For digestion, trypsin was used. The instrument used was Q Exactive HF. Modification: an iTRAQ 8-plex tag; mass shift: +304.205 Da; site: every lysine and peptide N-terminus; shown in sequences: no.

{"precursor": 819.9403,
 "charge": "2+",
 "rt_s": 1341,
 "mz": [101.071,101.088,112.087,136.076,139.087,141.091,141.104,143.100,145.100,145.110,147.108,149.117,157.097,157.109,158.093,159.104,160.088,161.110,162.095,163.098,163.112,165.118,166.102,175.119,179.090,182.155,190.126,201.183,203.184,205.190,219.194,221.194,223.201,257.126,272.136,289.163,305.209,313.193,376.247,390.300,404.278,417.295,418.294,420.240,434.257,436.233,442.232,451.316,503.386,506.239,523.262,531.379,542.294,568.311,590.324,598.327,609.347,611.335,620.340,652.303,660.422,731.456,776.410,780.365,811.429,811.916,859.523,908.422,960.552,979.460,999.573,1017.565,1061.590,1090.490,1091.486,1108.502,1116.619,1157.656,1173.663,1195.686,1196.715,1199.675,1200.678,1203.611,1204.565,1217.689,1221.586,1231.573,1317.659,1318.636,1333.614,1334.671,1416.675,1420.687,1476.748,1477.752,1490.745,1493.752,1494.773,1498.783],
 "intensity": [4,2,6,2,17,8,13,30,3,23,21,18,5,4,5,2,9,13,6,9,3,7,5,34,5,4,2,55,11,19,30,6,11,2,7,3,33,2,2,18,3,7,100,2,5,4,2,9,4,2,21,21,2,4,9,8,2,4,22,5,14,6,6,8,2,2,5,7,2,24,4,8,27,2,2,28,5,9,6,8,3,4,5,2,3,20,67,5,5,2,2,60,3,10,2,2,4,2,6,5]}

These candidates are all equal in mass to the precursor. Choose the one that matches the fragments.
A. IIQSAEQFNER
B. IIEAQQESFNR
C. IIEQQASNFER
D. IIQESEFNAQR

B.

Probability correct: 0.99
Peaks accounted for:
418.294  b1
1221.586  y10
175.119  y1
1108.502  y9
979.460  y8
531.379  b2
523.262  y4
390.300  a1
660.422  b3
780.365  y6
908.422  y7
272.136  y2-17
112.087  R-17 immonium
731.456  b4
652.303  y5
859.523  b5
158.093  y1-17
1116.619  b7
157.109  y1-18
436.233  y3
503.386  a2
101.071  Q immonium
1204.565  y10-17
289.163  y2
1091.486  y9-17
811.429  precursor-17(2+)
506.239  y4-17
1090.490  y9-18
442.232  IEAQ internal